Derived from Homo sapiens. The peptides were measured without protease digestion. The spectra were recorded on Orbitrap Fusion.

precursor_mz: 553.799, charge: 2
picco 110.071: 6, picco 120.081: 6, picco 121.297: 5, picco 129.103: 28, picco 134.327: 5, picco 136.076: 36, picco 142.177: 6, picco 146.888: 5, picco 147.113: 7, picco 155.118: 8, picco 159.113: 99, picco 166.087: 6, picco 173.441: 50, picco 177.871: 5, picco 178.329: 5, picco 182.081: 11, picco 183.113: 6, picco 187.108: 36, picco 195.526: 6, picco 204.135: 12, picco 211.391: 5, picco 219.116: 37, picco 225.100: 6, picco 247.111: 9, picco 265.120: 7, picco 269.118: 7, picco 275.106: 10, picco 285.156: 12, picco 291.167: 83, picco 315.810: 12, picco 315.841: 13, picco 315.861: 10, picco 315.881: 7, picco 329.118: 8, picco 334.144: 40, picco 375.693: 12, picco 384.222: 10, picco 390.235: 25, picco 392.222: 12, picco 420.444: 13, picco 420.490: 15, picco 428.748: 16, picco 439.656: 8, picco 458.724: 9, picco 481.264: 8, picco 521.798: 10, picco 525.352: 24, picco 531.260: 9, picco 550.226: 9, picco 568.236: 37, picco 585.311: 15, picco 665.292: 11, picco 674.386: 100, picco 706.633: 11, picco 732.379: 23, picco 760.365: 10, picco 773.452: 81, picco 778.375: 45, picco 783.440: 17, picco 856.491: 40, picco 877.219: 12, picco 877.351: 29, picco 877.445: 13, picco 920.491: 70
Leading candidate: SVM[Oxidation]VGNLVSGK
Match confidence: 99%
Mods: oxidation on M3; Molecular formula: C46H83N13O16S; Matched intensity: 53%; Bond coverage: 7 of 10; Taxon: Homo sapiens
Peak assignments:
picco 110.071: 6 <unknown>, picco 120.081: 6 <unknown>, picco 121.297: 5 <unknown>, picco 129.103: 28 <y1-H2O>, picco 134.327: 5 <unknown>, picco 136.076: 36 <unknown>, picco 142.177: 6 <unknown>, picco 146.888: 5 <unknown>, picco 147.113: 7 <y1>, picco 155.118: 8 <unknown>, picco 159.113: 99 <a2>, picco 166.087: 6 <unknown>, picco 173.441: 50 <unknown>, picco 177.871: 5 <unknown>, picco 178.329: 5 <unknown>, picco 182.081: 11 <unknown>, picco 183.113: 6 <unknown>, picco 187.108: 36 <b2>, picco 195.526: 6 <unknown>, picco 204.135: 12 <y2>, picco 211.391: 5 <unknown>, picco 219.116: 37 <internal VM[Oxidation]-CO>, picco 225.100: 6 <unknown>, picco 247.111: 9 <internal VM[Oxidation]>, picco 265.120: 7 <unknown>, picco 269.118: 7 <unknown>, picco 275.106: 10 <unknown>, picco 285.156: 12 <internal GNL>, picco 291.167: 83 <y3>, picco 315.810: 12 <unknown>, picco 315.841: 13 <unknown>, picco 315.861: 10 <unknown>, picco 315.881: 7 <unknown>, picco 329.118: 8 <unknown>, picco 334.144: 40 <b3>, picco 375.693: 12 <unknown>, picco 384.222: 10 <internal VGNL>, picco 390.235: 25 <y4>, picco 392.222: 12 <unknown>, picco 420.444: 13 <unknown>, picco 420.490: 15 <unknown>, picco 428.748: 16 <unknown>, picco 439.656: 8 <unknown>, picco 458.724: 9 <unknown>, picco 481.264: 8 <unknown>, picco 521.798: 10 <precursor-CH4SO^2>, picco 525.352: 24 <unknown>, picco 531.260: 9 <unknown>, picco 550.226: 9 <unknown>, picco 568.236: 37 <unknown>, picco 585.311: 15 <unknown>, picco 665.292: 11 <unknown>, picco 674.386: 100 <y7>, picco 706.633: 11 <unknown>, picco 732.379: 23 <unknown>, picco 760.365: 10 <unknown>, picco 773.452: 81 <y8>, picco 778.375: 45 <unknown>, picco 783.440: 17 <unknown>, picco 856.491: 40 <y9-CH4SO>, picco 877.219: 12 <unknown>, picco 877.351: 29 <unknown>, picco 877.445: 13 <unknown>, picco 920.491: 70 <y9>